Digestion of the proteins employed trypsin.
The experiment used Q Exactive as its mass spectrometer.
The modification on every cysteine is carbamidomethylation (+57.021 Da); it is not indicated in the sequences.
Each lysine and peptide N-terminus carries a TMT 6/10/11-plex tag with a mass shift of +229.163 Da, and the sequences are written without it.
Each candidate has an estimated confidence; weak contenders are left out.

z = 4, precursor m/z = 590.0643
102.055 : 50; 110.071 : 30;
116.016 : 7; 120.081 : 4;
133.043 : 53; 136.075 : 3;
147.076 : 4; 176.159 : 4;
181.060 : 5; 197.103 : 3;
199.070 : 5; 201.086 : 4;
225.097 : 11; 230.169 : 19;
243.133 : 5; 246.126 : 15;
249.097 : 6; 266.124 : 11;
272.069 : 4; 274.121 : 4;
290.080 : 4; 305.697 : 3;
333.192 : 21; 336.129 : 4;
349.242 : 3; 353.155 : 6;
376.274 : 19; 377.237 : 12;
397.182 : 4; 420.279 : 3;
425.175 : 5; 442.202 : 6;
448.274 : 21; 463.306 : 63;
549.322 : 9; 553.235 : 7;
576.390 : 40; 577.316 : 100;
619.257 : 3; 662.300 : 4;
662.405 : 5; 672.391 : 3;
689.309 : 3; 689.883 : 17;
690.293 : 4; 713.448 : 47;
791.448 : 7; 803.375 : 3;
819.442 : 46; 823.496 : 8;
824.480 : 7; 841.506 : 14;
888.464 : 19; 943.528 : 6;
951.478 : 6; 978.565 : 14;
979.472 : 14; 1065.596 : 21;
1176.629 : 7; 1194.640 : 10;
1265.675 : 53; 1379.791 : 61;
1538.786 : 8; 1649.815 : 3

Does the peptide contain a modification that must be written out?
No modification to report.

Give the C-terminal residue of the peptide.
K (lysine).

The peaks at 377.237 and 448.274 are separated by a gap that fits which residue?
It works out to 71.037, which fits alanine (A) (residue mass 71.037).

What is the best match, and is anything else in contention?
FAELECLAESHQHLSK (0.99)

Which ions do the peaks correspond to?
102.055  Imm-E
110.071  Imm-H
120.081  Imm-F
133.043  Imm-C(cam)
197.103  internal-SH-CO
201.086  internal-AE
225.097  internal-SH
230.169  intact tag
243.133  internal-EL
246.126  internal-CL-CO
266.124  internal-HQ
272.069  internal-EC-H2O
274.121  internal-CL
290.080  internal-EC
349.242  a1
353.155  internal-SHQ
376.274  y1
377.237  b1
420.279  a2
425.175  internal-AESH
448.274  b2
463.306  y2
549.322  a3
576.390  y3
577.316  b3
672.391  b4-H2O
689.883  y10^2+
713.448  y4
791.448  a5
819.442  b5
823.496  y5-H2O
824.480  y5-NH3
841.506  y5
951.478  a6
978.565  y6
979.472  b6
1065.596  y7
1176.629  y8-H2O
1194.640  y8
1265.675  y9
1538.786  y11
1649.815  y12-H2O

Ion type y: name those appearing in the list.
y1, y2, y3, y4, y5, y6, y7, y8, y9, y10 and y11.